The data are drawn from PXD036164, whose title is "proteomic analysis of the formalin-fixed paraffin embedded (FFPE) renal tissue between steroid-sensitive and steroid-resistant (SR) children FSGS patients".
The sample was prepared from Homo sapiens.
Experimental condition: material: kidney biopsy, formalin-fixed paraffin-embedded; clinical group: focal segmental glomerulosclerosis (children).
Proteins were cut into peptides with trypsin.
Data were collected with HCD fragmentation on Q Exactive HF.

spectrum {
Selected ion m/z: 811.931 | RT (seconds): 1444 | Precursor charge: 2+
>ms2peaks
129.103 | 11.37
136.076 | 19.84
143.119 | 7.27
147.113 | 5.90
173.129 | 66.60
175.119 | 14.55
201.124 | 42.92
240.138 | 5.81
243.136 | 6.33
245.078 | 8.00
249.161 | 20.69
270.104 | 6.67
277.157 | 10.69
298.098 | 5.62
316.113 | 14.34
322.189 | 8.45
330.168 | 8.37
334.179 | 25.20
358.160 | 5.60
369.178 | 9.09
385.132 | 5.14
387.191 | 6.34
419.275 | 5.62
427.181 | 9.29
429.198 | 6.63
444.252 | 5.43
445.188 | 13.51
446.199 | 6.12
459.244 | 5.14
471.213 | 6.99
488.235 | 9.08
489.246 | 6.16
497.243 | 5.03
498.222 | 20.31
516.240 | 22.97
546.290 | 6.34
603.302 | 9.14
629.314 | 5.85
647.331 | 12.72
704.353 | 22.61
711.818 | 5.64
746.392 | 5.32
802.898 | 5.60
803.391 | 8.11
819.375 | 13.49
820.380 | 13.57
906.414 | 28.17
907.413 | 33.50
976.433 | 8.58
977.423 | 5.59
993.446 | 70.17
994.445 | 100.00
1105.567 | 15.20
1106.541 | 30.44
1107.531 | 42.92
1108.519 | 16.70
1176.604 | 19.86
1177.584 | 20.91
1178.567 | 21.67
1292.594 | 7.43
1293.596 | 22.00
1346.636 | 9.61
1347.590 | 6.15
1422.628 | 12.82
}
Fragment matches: 147.113 y1; 546.290 y5; 647.331 y6; 746.392 y7; 1105.567 y11; 1176.604 y12; 277.157 b2; 334.179 b3; 129.103 y1-H2O; 629.314 y6-H2O; 249.161 a2; 136.076 imm Y
Top hit: LYGIAGSTNVTGDQVK, probability 0.90
Mods: none
Intensity explained: 16%
Cleavages seen: 8 of 15
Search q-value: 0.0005
Protein match: Fructose-1,6-bisphosphatase 1 (FBP1, P09467)
Organism: Homo sapiens
Neutral mass: 1621.847 Da